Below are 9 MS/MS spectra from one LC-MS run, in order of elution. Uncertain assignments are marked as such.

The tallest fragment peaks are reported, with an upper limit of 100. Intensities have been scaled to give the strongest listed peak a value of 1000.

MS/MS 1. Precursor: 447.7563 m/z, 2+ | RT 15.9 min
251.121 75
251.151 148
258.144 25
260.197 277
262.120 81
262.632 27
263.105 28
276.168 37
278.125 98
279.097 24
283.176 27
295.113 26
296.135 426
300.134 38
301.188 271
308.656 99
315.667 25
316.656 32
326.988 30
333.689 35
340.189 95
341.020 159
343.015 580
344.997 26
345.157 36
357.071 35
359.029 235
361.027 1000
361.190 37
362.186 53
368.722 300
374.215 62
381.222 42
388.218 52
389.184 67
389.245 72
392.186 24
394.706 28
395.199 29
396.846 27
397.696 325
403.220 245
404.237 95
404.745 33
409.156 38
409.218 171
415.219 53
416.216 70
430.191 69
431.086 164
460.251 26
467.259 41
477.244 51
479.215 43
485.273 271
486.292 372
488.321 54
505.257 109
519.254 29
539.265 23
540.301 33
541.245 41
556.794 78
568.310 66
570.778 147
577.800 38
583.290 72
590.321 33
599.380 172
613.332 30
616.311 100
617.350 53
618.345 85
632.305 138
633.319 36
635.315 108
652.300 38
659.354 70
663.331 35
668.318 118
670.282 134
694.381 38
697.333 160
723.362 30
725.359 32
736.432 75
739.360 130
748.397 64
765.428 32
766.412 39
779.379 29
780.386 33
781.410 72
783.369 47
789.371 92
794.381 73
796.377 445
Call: SAHIPELK - 99%
Theoretical neutral mass: 893.4971 Da
From protein: Corrinoid adenosyltransferase (MXAN_5941, Q1CZU5)
Location: 80-87
Neutral mass: 893.498 Da
Peak annotations: 260.197 -> y(2); 278.125 -> b(3)-H2O; 296.135 -> b(3); 340.189 -> internal IPE; 368.722 -> y(6) 2+; 381.222 -> a(4); 404.237 -> y(7) 2+; 409.218 -> b(4); 477.244 -> internal HIPE; 486.292 -> y(4); 599.380 -> y(5); 635.315 -> b(6); 736.432 -> y(6); 748.397 -> b(7)

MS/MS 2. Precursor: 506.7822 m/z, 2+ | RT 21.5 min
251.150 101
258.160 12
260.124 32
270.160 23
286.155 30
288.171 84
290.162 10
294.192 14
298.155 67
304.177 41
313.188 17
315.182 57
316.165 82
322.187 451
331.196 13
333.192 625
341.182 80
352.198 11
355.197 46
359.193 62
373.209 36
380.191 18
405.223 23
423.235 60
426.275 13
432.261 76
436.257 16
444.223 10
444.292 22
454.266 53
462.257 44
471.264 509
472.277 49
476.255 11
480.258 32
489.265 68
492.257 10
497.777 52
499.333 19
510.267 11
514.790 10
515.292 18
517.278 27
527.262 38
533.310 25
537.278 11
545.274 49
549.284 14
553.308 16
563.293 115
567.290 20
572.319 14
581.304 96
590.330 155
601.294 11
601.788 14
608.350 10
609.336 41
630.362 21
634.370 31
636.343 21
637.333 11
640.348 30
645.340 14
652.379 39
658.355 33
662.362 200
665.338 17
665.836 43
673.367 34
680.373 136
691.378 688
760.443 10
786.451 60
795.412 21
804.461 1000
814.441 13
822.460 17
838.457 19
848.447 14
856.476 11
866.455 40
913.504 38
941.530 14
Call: AHITGTVWK - 99%
Theoretical neutral mass: 1011.5502 Da
From protein: Biotin/lipoic acid binding domain protein (MXAN_5594, Q1D0U0)
Location: 6-14
Neutral mass: 1011.550 Da
Peak annotations: 251.150 -> internal HI; 258.160 -> internal VW-CO; 260.124 -> internal TGT; 286.155 -> internal VW; 294.192 -> a(3); 304.177 -> b(3)-H2O; 315.182 -> y(2)-H2O; 316.165 -> y(2)-NH3; 322.187 -> b(3); 333.192 -> y(2); 352.198 -> internal HIT; 359.193 -> internal TGTV; 373.209 -> internal ITGT; 405.223 -> b(4)-H2O; 423.235 -> b(4); 432.261 -> y(3); 444.223 -> internal GTVW; 462.257 -> y(8)-H2O 2+; 471.264 -> y(8) 2+; 480.258 -> b(5); 497.777 -> p-H2O 2+; 515.292 -> y(4)-H2O; 533.310 -> y(4); 553.308 -> a(6); 563.293 -> b(6)-H2O; 572.319 -> y(5)-H2O; 581.304 -> b(6); 590.330 -> y(5); 652.379 -> a(7); 662.362 -> b(7)-H2O; 673.367 -> y(6)-H2O; 680.373 -> b(7); 691.378 -> y(6); 786.451 -> y(7)-H2O; 804.461 -> y(7); 838.457 -> a(8); 848.447 -> b(8)-H2O; 866.455 -> b(8)

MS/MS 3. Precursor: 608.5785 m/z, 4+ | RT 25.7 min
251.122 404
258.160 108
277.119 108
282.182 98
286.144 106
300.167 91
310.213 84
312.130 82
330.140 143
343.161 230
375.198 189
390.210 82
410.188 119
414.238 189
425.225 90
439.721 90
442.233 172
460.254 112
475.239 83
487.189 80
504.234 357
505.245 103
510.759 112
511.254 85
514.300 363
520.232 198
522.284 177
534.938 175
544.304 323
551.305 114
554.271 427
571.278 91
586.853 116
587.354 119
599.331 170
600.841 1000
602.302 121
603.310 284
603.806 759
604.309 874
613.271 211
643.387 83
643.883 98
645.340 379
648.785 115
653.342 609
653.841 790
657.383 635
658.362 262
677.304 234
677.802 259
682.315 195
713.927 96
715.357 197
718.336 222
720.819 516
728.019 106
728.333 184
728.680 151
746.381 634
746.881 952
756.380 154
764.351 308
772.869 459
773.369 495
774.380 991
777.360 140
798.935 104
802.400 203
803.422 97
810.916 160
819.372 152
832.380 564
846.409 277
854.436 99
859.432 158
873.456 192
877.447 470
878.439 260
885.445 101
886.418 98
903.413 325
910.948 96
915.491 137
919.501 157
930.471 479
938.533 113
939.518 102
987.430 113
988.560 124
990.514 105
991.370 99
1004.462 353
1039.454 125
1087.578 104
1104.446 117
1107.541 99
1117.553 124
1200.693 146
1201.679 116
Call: LKEGPSHAVPAIILTANDVEAER isolated at M+1 - 99%
Theoretical neutral mass: 2429.2914 Da
From protein: Response regulator/adenylate cyclase (MXAN_7396, Q1CVS0)
Location: 218-240
Neutral mass: 2430.285 Da (M+1 peak)
Peak annotations: 282.182 -> internal PAI; 375.198 -> y(3); 460.254 -> b(9) 2+; 504.234 -> y(4); 544.304 -> b(11) 2+; 600.841 -> b(12) 2+; 603.310 -> y(5); 604.309 -> y(5) 13C; 657.383 -> b(13) 2+; 713.927 -> b(14) 2+; 718.336 -> y(6); 832.380 -> y(7); 903.413 -> y(8); 919.501 -> b(9); 987.430 -> y(9)-NH3; 1004.462 -> y(9); 1087.578 -> b(11); 1117.553 -> y(10); 1200.693 -> b(12)

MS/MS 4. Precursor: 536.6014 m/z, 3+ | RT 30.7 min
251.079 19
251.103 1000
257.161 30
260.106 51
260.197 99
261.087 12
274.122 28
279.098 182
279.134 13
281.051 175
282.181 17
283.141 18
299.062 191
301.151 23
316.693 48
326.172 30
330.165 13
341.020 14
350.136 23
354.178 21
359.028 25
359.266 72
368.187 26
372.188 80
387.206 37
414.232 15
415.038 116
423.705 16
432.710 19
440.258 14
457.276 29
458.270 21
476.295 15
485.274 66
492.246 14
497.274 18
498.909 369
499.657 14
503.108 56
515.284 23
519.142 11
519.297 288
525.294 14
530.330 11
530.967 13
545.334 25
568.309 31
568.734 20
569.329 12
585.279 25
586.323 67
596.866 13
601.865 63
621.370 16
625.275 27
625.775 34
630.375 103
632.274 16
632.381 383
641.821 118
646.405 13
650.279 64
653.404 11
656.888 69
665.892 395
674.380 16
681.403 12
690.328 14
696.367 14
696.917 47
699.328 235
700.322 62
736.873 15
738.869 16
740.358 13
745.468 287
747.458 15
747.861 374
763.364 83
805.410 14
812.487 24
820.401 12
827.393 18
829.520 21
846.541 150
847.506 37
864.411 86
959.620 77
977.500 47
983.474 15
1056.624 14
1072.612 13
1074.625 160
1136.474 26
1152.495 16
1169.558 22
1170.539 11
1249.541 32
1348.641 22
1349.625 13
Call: LPDLGEGVMEGELVK with a sodium ion in place of a proton (+21.982 Da); the site is not settled - 40%
Neutral mass: 1606.782 Da
Peak annotations: 326.172 -> b(3); 359.266 -> y(3); 492.246 -> y(9) 2+; 498.909 -> y(14) 3+; 545.334 -> y(5); 585.279 -> y(11) 2+; 641.821 -> y(12) 2+; 690.328 -> y(13)-H2O 2+; 699.328 -> y(13) 2+; 747.861 -> y(14) 2+; 827.393 -> y(7); 1169.558 -> y(11); 1249.541 -> b(12)

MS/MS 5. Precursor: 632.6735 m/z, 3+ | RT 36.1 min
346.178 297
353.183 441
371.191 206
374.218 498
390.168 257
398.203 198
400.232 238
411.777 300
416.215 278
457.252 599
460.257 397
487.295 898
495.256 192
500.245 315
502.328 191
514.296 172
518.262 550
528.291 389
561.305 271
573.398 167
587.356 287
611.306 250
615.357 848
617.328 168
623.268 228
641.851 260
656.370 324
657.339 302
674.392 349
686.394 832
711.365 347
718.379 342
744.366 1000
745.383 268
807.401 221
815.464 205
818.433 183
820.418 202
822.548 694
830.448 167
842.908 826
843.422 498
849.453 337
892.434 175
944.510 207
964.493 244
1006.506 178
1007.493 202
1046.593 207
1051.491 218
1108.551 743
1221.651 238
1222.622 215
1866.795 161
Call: SGVFLGIIGSDYAQLQAR isolated at M+1 - 99%
Theoretical neutral mass: 1893.9949 Da
From protein: Polyketide synthase (MXAN_4528, Q1D3S7)
Location: 152-169
Neutral mass: 1894.999 Da (M+1 peak)
Peak annotations: 374.218 -> y(3); 487.295 -> y(4); 561.305 -> b(6); 611.306 -> y(11) 2+; 615.357 -> y(5); 656.370 -> b(7)-H2O; 674.392 -> b(7); 686.394 -> y(6); 849.453 -> y(7); 964.493 -> y(8); 1108.551 -> y(10)

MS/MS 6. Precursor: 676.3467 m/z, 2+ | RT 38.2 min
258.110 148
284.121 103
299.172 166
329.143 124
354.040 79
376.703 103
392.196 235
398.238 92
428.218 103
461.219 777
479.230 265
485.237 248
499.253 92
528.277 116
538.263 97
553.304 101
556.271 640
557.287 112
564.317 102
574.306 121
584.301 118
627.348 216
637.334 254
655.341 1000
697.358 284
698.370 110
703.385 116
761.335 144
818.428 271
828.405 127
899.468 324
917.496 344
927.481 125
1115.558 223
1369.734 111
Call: AVAGEAGVPFFSIS - 90%
Theoretical neutral mass: 1350.6820 Da
From protein: ATP-dependent zinc metalloprotease FtsH (ftsH, Q1D491)
Location: 207-220
Neutral mass: 1350.679 Da
Peak annotations: 258.110 -> internal AGE; 299.172 -> b(4); 392.196 -> internal PFF; 428.218 -> b(5); 479.230 -> internal PFFS; 499.253 -> b(6); 528.277 -> a(7); 538.263 -> b(7)-H2O; 556.271 -> b(7); 627.348 -> a(8); 637.334 -> b(8)-H2O; 655.341 -> b(8); 697.358 -> y(6); 899.468 -> b(10); 1115.558 -> b(12)-H2O

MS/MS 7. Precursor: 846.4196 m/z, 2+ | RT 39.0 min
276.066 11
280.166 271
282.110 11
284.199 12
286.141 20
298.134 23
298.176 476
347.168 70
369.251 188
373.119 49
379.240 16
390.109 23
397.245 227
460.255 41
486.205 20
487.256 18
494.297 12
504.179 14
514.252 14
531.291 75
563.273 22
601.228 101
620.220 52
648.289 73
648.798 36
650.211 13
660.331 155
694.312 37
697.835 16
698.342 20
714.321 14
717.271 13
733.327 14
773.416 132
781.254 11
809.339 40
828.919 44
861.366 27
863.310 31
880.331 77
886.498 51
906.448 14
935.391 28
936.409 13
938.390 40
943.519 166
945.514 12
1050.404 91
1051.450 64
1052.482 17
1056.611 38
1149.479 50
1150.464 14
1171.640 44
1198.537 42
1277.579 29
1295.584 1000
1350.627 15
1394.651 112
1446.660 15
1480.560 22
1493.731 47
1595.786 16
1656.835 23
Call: PTVVPFLEDMSDDVK - 90%
Theoretical neutral mass: 1690.8124 Da
From protein: Conserved domain protein (MXAN_3291, Q1D783)
Location: 155-169
Neutral mass: 1690.825 Da
Peak annotations: 280.166 -> b(3)-H2O; 298.176 -> b(3); 369.251 -> a(4); 379.240 -> b(4)-H2O; 397.245 -> b(4); 487.256 -> internal PFLE; 494.297 -> b(5); 563.273 -> y(5); 648.289 -> y(11) 2+; 694.312 -> y(6); 697.835 -> y(12) 2+; 698.342 -> y(12) 2+ 13C; 733.327 -> internal PFLEDM; 809.339 -> y(7); 938.390 -> y(8); 1051.450 -> y(9); 1198.537 -> y(10); 1277.579 -> y(11)-H2O; 1295.584 -> y(11); 1394.651 -> y(12); 1446.660 -> b(13); 1493.731 -> y(13)

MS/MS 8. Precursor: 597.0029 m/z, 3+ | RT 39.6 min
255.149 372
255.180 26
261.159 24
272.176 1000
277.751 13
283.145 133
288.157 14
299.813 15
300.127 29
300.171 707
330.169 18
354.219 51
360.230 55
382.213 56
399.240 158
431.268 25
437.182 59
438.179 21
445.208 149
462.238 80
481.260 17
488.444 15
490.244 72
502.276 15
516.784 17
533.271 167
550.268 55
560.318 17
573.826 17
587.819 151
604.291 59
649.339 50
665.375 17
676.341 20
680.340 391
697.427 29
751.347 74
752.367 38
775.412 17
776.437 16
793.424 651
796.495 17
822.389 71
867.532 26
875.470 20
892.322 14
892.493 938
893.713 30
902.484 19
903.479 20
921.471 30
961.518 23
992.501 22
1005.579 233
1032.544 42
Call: TLLQGALVAVAFNPMSR isolated at M+1 - 65%
Neutral mass: 1787.987 Da (M+1 peak)
Peak annotations: 490.244 -> y(4); 604.291 -> y(5); 697.427 -> b(7); 751.347 -> y(6); 796.495 -> b(8); 822.389 -> y(7); 867.532 -> b(9); 921.471 -> y(8); 992.501 -> y(9)

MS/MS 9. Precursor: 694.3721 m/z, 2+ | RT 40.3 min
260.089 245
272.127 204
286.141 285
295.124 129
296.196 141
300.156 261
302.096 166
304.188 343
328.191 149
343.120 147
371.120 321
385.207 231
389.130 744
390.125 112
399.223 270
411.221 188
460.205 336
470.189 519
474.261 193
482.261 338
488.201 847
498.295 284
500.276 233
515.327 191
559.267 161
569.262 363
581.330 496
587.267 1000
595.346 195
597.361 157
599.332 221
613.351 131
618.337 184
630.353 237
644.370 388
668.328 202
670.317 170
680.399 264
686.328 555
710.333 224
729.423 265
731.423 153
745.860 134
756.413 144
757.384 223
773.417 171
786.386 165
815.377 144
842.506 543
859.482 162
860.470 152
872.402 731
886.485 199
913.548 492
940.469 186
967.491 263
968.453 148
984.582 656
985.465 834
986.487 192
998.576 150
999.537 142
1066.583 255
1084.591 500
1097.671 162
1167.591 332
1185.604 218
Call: SDGEVVVADLVTLA - 99%
Theoretical neutral mass: 1386.7242 Da
From protein: histidine kinase (MXAN_0612, Q1DEP3)
Location: 437-450
Neutral mass: 1386.730 Da
Peak annotations: 260.089 -> b(3); 286.141 -> internal GEV; 300.156 -> internal ADL; 304.188 -> y(3); 371.120 -> b(4)-H2O; 385.207 -> internal GEVV; 389.130 -> b(4); 399.223 -> internal VADL; 460.205 -> a(5); 470.189 -> b(5)-H2O; 488.201 -> b(5); 569.262 -> b(6)-H2O; 587.267 -> b(6); 613.351 -> y(6)-H2O; 668.328 -> b(7)-H2O; 686.328 -> b(7); 757.384 -> b(8); 872.402 -> b(9); 967.491 -> b(10)-H2O; 1167.591 -> b(12)-H2O; 1185.604 -> b(12)

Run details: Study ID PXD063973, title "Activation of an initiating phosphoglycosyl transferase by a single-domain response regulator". Derived from Myxococcus xanthus DK 1622. The sample: strain: DK1622 background; material: cells. Protein digestion was performed with trypsin. Data were collected with HCD fragmentation on Orbitrap Exploris 480.